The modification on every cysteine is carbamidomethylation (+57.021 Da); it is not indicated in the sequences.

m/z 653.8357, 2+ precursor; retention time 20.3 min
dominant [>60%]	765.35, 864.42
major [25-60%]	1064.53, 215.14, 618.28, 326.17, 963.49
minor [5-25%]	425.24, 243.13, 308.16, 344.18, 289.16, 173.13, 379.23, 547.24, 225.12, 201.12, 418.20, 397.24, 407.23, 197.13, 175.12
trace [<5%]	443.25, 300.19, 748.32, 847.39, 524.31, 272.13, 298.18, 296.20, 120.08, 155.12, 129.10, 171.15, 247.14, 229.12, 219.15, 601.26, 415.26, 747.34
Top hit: ELTVVFAEENR (99%)
Modified residues: none; Mass error: +0.3 ppm; Bonds covered: 9 of 10; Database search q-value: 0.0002; Measured neutral mass: 1305.657 Da; Order not shown by the fragments: E1-L2
Assigned peaks: 120.08 is imm(F); 173.13 is internal TV-CO; 175.12 is y1; 201.12 is internal TV; 215.14 is a2; 219.15 is internal VF-CO; 225.12 is b2-H2O; 243.13 is b2; 247.14 is internal VF; 272.13 is y2-NH3; 289.16 is y2; 300.19 is internal TVV; 326.17 is b3-H2O; 344.18 is b3; 415.26 is a4; 418.20 is y3; 425.24 is b4-H2O; 443.25 is b4; 524.31 is b5-H2O; 547.24 is y4; 601.26 is y5-NH3; 618.28 is y5; 747.34 is y6-H2O; 748.32 is y6-NH3; 765.35 is y6; 847.39 is y7-NH3; 864.42 is y7; 963.49 is y8; 1064.53 is y9

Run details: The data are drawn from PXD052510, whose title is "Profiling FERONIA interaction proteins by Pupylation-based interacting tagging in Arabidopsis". Sample organism: Arabidopsis thaliana. Sample conditions: strain: Col-0; extract: anti-FLAG immunoprecipitation of pupylated proteins. Proteolysis was carried out with trypsin. Instrument and fragmentation method: Orbitrap Fusion Lumos, HCD.